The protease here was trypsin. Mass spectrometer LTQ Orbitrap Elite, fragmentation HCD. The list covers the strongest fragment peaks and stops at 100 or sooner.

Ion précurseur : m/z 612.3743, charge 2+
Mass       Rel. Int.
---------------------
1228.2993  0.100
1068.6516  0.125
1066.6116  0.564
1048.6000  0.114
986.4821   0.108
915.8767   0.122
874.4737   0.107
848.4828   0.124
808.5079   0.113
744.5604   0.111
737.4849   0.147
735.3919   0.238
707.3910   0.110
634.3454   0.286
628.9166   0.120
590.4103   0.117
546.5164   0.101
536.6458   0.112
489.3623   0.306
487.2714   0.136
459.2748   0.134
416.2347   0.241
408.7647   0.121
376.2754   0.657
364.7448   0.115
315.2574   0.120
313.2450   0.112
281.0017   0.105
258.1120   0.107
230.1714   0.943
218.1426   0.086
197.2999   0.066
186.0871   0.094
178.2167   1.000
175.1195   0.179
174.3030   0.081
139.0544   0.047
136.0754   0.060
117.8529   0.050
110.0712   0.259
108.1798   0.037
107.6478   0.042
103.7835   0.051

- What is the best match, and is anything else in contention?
  [TMT6plex]-GEAFTLK[TMT6plex]
Match confidence: 99%
Alternative assignments: none close

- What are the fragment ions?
  * 230.1714 = whole tag
* 376.2754 = y1
* 416.2347 = b2
* 459.2748 = a3
* 487.2714 = b3
* 489.3623 = y2
* 590.4103 = y3
* 634.3454 = b4
* 707.3910 = a5
* 735.3919 = b5
* 737.4849 = y4
* 808.5079 = y5
* 848.4828 = b6

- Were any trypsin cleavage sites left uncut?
  No, none.

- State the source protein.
  Pregnancy zone protein (Pzp, Q61838), residues 817 to 823; number of other genes with the same peptide: 2.